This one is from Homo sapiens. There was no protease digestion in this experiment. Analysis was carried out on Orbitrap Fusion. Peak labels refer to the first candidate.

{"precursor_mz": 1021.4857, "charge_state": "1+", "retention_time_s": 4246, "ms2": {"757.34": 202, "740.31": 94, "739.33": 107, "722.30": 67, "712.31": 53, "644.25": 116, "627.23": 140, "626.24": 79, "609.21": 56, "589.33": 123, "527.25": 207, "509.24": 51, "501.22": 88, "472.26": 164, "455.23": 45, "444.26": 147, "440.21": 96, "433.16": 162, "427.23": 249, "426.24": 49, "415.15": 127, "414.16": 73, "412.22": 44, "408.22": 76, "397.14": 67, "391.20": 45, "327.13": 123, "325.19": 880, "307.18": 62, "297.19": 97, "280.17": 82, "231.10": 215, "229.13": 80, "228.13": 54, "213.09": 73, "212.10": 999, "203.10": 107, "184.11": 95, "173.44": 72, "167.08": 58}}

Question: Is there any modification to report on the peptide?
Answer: Modifications to report: none.

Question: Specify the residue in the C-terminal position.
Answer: V = valine.

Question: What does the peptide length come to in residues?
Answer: Residues: 9.

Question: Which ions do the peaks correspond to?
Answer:
m/z 589.33: y(5)
m/z 231.10: b(2)
m/z 433.16: b(4)
m/z 644.25: b(6)
m/z 757.34: b(7)
m/z 415.15: b(4)-H2O
m/z 626.24: b(6)-H2O
m/z 627.23: b(6)-NH3
m/z 739.33: b(7)-H2O
m/z 740.31: b(7)-NH3
m/z 203.10: a(2)
m/z 325.19: PNL internal
m/z 327.13: DPN internal
m/z 414.16: SDPN internal
m/z 440.21: DPNL internal
m/z 472.26: PNLF internal

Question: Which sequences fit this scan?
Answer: TESDPNLFV
Posterior probability: 0.99

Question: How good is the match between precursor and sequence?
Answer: Referenced to the computed m/z of 1021.4837, the error is +2.0 ppm.